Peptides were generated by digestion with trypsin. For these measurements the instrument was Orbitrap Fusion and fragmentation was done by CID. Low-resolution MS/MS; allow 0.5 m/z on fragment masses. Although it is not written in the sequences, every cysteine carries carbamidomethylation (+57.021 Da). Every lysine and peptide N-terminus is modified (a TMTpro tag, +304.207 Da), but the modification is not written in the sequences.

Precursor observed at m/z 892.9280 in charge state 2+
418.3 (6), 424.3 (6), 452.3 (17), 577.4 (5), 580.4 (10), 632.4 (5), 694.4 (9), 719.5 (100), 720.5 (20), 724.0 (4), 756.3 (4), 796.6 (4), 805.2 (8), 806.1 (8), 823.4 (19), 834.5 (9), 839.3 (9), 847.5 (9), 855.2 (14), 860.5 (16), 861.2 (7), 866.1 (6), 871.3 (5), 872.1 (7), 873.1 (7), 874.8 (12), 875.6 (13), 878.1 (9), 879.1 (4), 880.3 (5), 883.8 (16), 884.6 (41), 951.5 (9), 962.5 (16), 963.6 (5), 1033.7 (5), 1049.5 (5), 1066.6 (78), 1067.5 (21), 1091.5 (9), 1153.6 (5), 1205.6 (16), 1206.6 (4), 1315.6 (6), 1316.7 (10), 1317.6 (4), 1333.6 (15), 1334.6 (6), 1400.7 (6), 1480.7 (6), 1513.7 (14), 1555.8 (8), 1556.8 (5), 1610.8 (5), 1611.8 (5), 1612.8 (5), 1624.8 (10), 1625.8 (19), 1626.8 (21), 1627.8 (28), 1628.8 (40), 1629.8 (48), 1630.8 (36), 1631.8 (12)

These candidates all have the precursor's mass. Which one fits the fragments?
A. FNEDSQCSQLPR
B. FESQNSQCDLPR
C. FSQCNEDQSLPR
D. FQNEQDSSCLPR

Choice D, FQNEQDSSCLPR.

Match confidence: 99%
Peak labels:
a1: 424.3
b1: 452.3
b2: 580.4
y5: 632.4
b3: 694.4
y6: 719.5
y6 M+1: 720.5
b4: 823.4
y7: 834.5
p-H2O++: 883.8
b5: 951.5
y8: 962.5
y8 M+1: 963.6
b6-NH3: 1049.5
b6: 1066.6
b6 M+1: 1067.5
y9: 1091.5
b7: 1153.6
y10: 1205.6
y10 M+1: 1206.6
y11-H2O: 1315.6
y11-NH3: 1316.7
y11-NH3 M+1: 1317.6
y11: 1333.6
y11 M+1: 1334.6
b9: 1400.7
b10: 1513.7
b11: 1610.8
b11 M+1: 1611.8